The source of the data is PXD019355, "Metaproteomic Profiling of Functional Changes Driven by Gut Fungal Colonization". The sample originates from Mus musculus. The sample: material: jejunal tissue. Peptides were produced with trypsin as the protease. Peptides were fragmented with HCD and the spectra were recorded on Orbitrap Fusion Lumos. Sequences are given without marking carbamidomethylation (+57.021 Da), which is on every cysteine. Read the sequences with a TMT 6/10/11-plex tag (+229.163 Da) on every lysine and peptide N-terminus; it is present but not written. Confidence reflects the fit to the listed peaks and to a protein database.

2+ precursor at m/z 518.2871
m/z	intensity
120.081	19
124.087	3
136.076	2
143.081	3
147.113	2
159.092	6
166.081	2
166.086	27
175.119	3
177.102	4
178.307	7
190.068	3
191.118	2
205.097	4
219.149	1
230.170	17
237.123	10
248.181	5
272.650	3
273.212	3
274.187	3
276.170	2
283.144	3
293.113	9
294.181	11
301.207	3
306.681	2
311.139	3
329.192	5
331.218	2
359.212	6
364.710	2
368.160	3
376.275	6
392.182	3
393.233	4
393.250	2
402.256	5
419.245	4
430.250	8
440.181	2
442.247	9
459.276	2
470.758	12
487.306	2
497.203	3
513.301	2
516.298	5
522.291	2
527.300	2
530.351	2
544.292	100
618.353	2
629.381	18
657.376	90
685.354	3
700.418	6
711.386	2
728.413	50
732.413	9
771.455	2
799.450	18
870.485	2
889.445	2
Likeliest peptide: EANLAAAF
Assignment confidence: near certain, 99%
Molecular formula: C44[13C]4H75N10[15N]O14
Calculated monoisotopic mass: 1034.5600 Da
Mass error: -0.3 ppm
Share of listed intensity explained: 71%
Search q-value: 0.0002
Protein: Dihydrolipoyl dehydrogenase, mitochondrial (Dld, O08749)
Location: 496-503
Species: Mus musculus
Observed mass: 1034.560 Da
What each peak is:
b3	544.29
b4	657.38
b5	728.41
y1	166.09
imm. F	120.08
a4	629.38
b6	799.45
tag ion	230.17
y2	237.12
b2	430.25
b1	359.21
a5	700.42
a2	402.26
a3	516.30
int AA	143.08
a1	331.22
b7	870.49
a6	771.46
b5-NH3	711.39